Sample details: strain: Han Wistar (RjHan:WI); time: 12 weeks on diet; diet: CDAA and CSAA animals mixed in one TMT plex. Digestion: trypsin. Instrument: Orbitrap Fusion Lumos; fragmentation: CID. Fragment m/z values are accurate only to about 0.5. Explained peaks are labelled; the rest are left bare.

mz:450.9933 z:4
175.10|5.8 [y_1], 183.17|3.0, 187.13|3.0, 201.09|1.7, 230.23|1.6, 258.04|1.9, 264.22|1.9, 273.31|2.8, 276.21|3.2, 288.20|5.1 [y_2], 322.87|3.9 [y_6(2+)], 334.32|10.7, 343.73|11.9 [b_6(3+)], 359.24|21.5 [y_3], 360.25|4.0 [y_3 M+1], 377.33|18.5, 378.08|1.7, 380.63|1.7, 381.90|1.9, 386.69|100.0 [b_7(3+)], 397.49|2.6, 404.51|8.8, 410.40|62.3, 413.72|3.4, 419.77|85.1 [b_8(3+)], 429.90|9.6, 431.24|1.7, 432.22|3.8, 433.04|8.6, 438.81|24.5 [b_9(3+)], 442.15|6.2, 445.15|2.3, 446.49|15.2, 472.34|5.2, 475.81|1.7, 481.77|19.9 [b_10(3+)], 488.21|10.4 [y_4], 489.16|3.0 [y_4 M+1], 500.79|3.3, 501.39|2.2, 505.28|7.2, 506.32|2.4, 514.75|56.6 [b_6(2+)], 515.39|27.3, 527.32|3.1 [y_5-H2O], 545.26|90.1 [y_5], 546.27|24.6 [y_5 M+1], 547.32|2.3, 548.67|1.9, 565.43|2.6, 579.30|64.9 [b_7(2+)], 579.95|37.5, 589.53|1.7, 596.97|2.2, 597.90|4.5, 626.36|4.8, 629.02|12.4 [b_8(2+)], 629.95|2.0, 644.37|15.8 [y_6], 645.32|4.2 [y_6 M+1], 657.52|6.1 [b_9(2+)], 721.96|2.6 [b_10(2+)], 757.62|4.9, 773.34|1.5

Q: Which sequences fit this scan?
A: (+229.16)-VYRNEHEVGEAIR
Chance of being right: 0.99

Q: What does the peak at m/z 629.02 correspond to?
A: The peak at m/z 629.02 is b_8(2+): the first 8 residues (VYRNEHEV), charge 2+.

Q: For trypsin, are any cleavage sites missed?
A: missed=1; after R3.